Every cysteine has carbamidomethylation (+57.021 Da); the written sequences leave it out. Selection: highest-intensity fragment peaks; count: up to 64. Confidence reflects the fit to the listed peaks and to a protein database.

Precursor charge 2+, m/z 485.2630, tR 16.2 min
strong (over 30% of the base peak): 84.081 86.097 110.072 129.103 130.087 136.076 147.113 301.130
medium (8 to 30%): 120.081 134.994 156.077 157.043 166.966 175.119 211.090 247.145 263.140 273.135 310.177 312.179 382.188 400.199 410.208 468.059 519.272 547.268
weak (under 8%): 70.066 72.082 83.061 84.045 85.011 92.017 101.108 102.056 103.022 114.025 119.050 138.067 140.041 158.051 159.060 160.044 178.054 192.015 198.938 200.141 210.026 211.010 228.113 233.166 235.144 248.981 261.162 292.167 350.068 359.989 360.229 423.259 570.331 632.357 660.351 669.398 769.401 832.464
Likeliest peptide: HYVFIYK [confident]
Mods: none | Elemental formula: C50H68N10O10 | Theoretical neutral mass: 968.5120 Da | Share of listed intensity explained: 76% | Bonds covered: 6 of 6 | Order not fixed by the main ion series: none
Annotation: 72.082 [imm V], 84.081 [imm K-NH3], 86.097 [imm L/I], 101.108 [imm K], 110.072 [imm H], 120.081 [imm F], 129.103 [y1-H2O], 130.087 [y1-NH3], 136.076 [imm Y], 147.113 [y1], 233.166 [internal-FI-CO], 235.144 [internal-YV-CO], 247.145 [internal-VF], 261.162 [internal-FI], 263.140 [internal-YV], 273.135 [a2], 292.167 [y2-H2O], 301.130 [b2], 310.177 [y2], 360.229 [internal-VFI], 382.188 [b3-H2O], 400.199 [b3], 410.208 [internal-YVF], 423.259 [y3], 519.272 [a4], 547.268 [b4], 570.331 [y4], 632.357 [a5], 660.351 [b5], 669.398 [y5], 832.464 [y6]

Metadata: Proteins were cut into peptides with trypsin. Instrument = Q Exactive HF; fragmentation = HCD.